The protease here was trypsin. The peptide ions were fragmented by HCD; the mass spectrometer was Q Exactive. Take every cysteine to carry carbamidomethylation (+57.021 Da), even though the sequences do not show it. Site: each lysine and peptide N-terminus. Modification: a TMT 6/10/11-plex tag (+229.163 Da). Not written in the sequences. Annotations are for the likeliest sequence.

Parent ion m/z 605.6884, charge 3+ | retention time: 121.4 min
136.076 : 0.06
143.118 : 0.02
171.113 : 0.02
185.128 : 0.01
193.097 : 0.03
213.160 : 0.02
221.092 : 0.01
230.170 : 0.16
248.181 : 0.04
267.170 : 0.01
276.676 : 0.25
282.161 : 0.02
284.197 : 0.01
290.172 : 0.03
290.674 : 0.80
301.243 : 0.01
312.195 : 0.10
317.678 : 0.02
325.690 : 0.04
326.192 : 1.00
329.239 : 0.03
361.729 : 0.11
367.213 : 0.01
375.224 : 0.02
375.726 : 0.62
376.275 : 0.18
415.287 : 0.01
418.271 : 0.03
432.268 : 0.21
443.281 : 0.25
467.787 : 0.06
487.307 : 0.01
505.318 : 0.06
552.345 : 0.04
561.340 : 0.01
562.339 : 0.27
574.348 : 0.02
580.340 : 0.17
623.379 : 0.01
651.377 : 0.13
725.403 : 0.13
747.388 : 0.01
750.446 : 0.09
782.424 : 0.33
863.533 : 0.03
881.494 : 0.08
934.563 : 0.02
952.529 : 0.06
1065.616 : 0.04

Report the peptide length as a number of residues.
Number of residues: 13.

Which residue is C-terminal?
K, that is, lysine.

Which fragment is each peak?
376.28: y1, 505.32: y2, 562.34: y3, 725.40: y4, 782.42: y5, 881.49: y6, 952.53: y7, 1065.62: y8, 329.24: b1, 443.28: b2, 580.34: b3, 290.67: b3^2, 651.38: b4, 326.19: b4^2, 750.45: b5, 375.73: b5^2, 863.53: b6, 432.27: b6^2, 934.56: b7, 467.79: b7^2, 487.31: y2-H2O, 282.16: b3-NH3^2, 317.68: b4-NH3^2, 367.21: b5-NH3^2, 301.24: a1, 415.29: a2, 552.35: a3, 623.38: a4, 143.12: AV-CO internal, 171.11: AV internal, 185.13: LA internal, 193.10: GY-CO internal, 213.16: VL internal, 221.09: GY internal, 284.20: AVL internal, 136.08: imm Y, 230.17: whole tag

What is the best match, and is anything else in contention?
VNHAVLAVGYGEK
P(correct): 99%
Competing matches: none

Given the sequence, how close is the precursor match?
Calculated m/z: 605.6891; error: -1.2 ppm.

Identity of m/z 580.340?
Ion: b3. m/z: 580.340. Corresponds to the first 3 residues (VNH), charge 1+.

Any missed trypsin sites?
None were missed.

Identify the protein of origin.
Pro-cathepsin H (CTSH, P09668), residues 279 to 291.